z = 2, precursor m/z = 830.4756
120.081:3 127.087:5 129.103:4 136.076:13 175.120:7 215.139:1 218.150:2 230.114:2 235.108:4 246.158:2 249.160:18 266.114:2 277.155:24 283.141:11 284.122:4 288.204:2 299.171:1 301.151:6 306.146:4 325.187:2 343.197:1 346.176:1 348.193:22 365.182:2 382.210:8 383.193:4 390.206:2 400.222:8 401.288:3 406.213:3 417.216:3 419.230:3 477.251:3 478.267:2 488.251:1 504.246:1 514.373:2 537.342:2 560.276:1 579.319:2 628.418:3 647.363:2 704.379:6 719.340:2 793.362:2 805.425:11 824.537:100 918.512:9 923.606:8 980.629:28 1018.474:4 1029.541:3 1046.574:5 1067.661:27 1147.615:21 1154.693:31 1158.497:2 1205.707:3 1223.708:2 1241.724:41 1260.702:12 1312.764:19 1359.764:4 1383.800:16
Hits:
#1 LYAASSSGVPVNLLIR: 99%
Calculated monoisotopic mass: 1658.9356 Da
Mass error: +0.7 ppm
Share of listed intensity explained: 69%
Observed mass: 1658.937 Da
Order not shown by the fragments: L1-Y2, P10-V11
Ions assigned: Y immonium (136.08), y1 (175.12), internal-AAS (230.11), internal-YA (235.11), a2 (249.16), b2 (277.16), y2 (288.20), internal-YAA (306.15), b3 (348.19), y3 (401.29), b4 (419.23), b5-H2O (488.25), y4 (514.37), internal-PVNLL (537.34), y5 (628.42), b8-H2O (719.34), y7 (824.54), y8 (923.61), y9 (980.63), y10 (1067.66), y11 (1154.69), y12-H2O (1223.71), y12 (1241.72), y13 (1312.76), y14 (1383.80)

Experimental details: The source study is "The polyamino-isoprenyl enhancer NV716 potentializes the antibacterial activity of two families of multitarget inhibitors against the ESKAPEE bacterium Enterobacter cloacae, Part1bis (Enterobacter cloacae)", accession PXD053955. The analysed material came from Enterobacter cloacae. The sample: strain: ATCC 23355; material: cell lysate; extract: streptavidin enrichment of click-labelled proteins. The digesting enzyme was trypsin. Spectrometer: Q Exactive Plus. Charge deconvolution was applied to those fragments whose charge was readable.